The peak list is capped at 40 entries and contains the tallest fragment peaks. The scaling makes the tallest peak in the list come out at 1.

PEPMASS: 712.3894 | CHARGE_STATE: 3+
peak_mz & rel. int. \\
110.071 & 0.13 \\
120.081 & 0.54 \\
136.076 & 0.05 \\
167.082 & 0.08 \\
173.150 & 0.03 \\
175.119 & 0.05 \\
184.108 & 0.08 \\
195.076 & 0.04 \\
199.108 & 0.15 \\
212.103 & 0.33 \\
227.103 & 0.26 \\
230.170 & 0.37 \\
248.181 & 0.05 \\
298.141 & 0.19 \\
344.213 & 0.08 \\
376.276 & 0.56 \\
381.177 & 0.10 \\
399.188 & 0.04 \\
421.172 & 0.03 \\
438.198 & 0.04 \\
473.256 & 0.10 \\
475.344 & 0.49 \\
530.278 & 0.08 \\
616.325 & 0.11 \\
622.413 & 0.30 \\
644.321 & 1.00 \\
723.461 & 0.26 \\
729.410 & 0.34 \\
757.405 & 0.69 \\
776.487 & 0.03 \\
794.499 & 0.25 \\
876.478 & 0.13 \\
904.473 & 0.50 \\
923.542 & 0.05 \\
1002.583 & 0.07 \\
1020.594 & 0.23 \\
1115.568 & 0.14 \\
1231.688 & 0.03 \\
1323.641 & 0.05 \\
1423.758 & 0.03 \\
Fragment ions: y1 376.28; y2 475.34; y3 622.41; y4 723.46; y5 794.50; y6 923.54; y7 1020.59; y9 1231.69; b1 344.21; b2 473.26; b3 530.28; b4 644.32; b5 757.41; b6 904.47; b8 1115.57; y5-18 776.49; y7-18 1002.58; a4 616.33; a5 729.41; a6 876.48; int. PN-28 184.11; int. PE-28 199.11; int. PN 212.10; int. PE 227.10; int. PEA 298.14; int. PEAT 399.19; int. PNPE 438.20; Imm-F 120.08; intact tag 230.17
What it could be:
#1 (tmt)-NEGNIFPNPEATFVK(tmt) (confidence 0.99)
Calculated mass: 2134.1464 Da | Error: -0.0 ppm | Explained intensity: 92% | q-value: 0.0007 | Source protein: FACT complex subunit SPT16 (SUPT16H, Q9Y5B9) | Protein positions: 582-596 | Species: Homo sapiens | Precursor neutral mass: 2134.146 Da

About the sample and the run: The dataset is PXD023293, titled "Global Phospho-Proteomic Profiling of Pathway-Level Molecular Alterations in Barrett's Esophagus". The sample was taken from Homo sapiens. Experimental condition: material: esophageal biopsy; multiplexed: Barrett's esophagus, paired adjacent normal and non-Barrett's control biopsies. The protease used was trypsin. Data acquired on Q Exactive HF-X. Where isotope peaks gave a fragment's charge, it was converted to its singly charged m/z.